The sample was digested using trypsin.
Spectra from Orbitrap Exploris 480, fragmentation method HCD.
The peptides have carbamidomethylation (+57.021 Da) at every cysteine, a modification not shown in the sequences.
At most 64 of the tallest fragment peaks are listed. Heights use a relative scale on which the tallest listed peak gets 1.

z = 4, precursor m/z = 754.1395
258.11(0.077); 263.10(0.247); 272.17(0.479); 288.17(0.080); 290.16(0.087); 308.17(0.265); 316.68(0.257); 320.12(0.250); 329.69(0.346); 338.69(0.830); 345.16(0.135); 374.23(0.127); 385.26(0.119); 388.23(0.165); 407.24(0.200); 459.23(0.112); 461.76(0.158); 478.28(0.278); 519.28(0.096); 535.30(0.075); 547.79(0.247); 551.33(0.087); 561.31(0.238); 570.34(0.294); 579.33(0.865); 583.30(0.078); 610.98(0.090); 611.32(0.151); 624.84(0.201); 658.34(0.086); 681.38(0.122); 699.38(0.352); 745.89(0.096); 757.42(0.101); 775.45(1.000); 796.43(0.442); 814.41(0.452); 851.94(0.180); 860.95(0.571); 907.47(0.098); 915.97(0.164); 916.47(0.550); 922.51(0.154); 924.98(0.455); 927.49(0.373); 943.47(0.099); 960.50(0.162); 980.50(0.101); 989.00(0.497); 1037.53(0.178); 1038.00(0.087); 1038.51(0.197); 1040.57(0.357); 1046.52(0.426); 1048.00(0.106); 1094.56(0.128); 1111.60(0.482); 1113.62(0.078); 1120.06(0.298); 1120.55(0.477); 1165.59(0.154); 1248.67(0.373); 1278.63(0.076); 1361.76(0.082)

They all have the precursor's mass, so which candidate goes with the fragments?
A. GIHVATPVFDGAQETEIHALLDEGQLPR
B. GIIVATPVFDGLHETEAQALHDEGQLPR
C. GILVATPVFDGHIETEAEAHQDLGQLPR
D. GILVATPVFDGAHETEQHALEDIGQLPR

A, sequence GIHVATPVFDGAQETEIHALLDEGQLPR.

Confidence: 99%
Fragment ions: 272.17 (y2) | 385.26 (y3) | 570.34 (y5) | 699.38 (y6) | 814.41 (y7) | 927.49 (y8) | 1040.57 (y9) | 1111.60 (y10) | 1248.67 (y11) | 624.84 (y11^2+) | 1361.76 (y12) | 681.38 (y12^2+) | 745.89 (y13^2+) | 796.43 (y14^2+) | 860.95 (y15^2+) | 924.98 (y16^2+) | 960.50 (y17^2+) | 989.00 (y18^2+) | 1046.52 (y19^2+) | 1120.06 (y20^2+) | 308.17 (b3) | 407.24 (b4) | 478.28 (b5) | 579.33 (b6) | 290.16 (b6^2+) | 338.69 (b7^2+) | 775.45 (b8) | 388.23 (b8^2+) | 922.51 (b9) | 461.76 (b9^2+) | 1037.53 (b10) | 519.28 (b10^2+) | 1094.56 (b11) | 547.79 (b11^2+) | 1165.59 (b12) | 583.30 (b12^2+) | 851.94 (y15-18^2+) | 915.97 (y16-18^2+) | 916.47 (y16-17^2+) | 980.50 (y18-17^2+) | 1038.00 (y19-17^2+) | 561.31 (b6-18) | 329.69 (b7-18^2+) | 757.42 (b8-18) | 943.47 (b18-17^2+) | 551.33 (a6) | 258.11 (internal QE) | 263.10 (internal FD) | 320.12 (internal FDG) | 459.23 (internal PVFD) | 1038.51 (y19-17^2+ isotope) | 1120.55 (y20^2+ isotope)